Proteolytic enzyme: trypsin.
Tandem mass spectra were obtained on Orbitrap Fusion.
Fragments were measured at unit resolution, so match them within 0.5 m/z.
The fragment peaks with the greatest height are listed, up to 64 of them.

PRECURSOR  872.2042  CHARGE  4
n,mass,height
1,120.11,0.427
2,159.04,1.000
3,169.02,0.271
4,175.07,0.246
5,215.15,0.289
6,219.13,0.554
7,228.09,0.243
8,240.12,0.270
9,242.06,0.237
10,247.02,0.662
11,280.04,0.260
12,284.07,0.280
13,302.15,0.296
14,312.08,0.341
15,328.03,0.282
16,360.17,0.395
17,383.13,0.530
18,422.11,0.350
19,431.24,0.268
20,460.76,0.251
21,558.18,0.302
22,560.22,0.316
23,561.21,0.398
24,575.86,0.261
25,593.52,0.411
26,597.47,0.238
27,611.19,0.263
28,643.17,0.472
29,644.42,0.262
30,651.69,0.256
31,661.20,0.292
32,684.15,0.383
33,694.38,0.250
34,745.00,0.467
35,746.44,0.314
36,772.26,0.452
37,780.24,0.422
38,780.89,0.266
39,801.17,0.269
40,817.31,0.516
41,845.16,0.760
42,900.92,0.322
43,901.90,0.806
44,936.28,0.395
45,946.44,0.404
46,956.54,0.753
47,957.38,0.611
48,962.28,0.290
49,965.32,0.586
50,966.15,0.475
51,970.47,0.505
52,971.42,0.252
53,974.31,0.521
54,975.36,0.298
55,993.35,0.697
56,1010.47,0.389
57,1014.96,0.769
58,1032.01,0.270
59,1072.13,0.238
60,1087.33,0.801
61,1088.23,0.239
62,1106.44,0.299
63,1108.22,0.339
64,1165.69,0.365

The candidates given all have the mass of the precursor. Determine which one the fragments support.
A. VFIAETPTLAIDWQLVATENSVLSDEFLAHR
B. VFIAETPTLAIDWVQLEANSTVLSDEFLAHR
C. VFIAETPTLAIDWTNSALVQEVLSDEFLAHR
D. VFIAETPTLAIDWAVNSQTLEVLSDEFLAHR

It is B, VFIAETPTLAIDWVQLEANSTVLSDEFLAHR.

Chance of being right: 99%
Matched peaks: 159.04 immonium W; 901.90 y16^2+; 1087.33 y9; 1014.96 y18^2+; 845.16 y15^2+; 247.02 b2; 965.32 y17^2+; 383.13 y3; 974.31 y8; 643.17 y5; 772.26 y6; 120.11 immonium F; 780.24 y14^2+; 360.17 b3; 1165.69 y20^2+; 312.08 y2; 1108.22 y19^2+; 560.22 b5; 975.36 y8 13C; 661.20 b6; 431.24 b4; 644.42 y11^2+; 175.07 y1; 1088.23 y9 13C